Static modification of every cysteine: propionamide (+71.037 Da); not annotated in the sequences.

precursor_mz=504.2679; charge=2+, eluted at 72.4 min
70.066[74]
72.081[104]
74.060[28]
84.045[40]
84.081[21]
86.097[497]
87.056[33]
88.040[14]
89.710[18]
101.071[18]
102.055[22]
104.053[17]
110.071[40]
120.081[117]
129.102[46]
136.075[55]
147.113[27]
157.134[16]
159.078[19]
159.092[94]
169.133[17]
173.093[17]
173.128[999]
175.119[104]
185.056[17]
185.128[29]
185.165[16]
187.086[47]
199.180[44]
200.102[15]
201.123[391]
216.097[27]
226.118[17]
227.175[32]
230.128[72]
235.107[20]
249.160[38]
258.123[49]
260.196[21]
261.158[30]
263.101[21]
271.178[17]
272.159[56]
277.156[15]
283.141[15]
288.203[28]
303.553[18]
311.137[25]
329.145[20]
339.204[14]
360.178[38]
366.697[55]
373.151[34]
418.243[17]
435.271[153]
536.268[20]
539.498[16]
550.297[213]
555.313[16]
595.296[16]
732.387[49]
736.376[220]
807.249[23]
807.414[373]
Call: SLAWDFIR, 99%
Molecular formula: C48H70N12O12
Share of listed intensity explained: 75%
Bonds covered: 6 of 7
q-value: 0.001
From protein: Aminopeptidase N (ANPEP, P79098)
Protein's organism: Bos taurus
Peptide ends: one end was not made by the enzyme
Order not fixed by the main ion series: S1-L2
Assigned peaks: 173.128 -> a2, 86.097 -> L/I immonium, 201.123 -> b2, 807.414 -> y6, 736.376 -> y5, 550.297 -> y4, 435.271 -> y3, 120.081 -> F immonium, 175.119 -> y1, 159.092 -> W immonium, 230.128 -> int AW-CO, 272.159 -> b3, 258.123 -> int AW, 360.178 -> y5-NH3 2+, 373.151 -> int AWD, 261.158 -> int FI, 185.128 -> int LA, 288.203 -> y2, 263.101 -> int DF, 235.107 -> int DF-CO, 418.243 -> y3-NH3, 271.178 -> y2-NH3, 157.134 -> int LA-CO, 88.040 -> D immonium

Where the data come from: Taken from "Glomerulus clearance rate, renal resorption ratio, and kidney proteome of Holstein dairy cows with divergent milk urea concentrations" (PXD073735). The sample analysed here came from Bos taurus. Sample details: strain: German Holstein; material: kidney cortex and medulla; medium: total mixed ration, 15% crude protein. The protease used was trypsin. The spectra were recorded on Q Exactive HF.